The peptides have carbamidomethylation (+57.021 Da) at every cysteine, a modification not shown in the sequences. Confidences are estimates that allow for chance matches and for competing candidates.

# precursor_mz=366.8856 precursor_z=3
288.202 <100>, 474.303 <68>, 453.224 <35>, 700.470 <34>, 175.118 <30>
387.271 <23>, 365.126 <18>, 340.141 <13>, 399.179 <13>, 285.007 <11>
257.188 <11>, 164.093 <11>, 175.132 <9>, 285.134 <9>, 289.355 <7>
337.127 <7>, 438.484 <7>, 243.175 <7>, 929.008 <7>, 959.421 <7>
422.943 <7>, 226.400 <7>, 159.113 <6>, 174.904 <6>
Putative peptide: NFHLLSVLR [99%]
Monoisotopic mass: 1097.6346 Da
Precursor mass error: +0.4 ppm
Share of listed intensity explained: 61%
Bonds covered: 5 of 8
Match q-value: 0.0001
Taxon: Caenorhabditis elegans
Matched peaks: 175.118: y1+ | 285.134: internal FH | 288.202: y2+ | 387.271: y3+ | 399.179: b3+ | 474.303: y4+ | 700.470: y6+

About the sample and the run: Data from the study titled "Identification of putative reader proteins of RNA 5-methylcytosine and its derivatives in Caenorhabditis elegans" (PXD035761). Organism(s): Caenorhabditis elegans. Experimental condition: material: whole worm lysate, RNA bait pulldown; time: gravid adult; medium: NGM plates with E. coli HB101. Proteins were subjected to digestion with trypsin. What were the spectra measured on? Q Exactive. Fragment m/z values are singly charged equivalents where a charge could be assigned, and as recorded otherwise.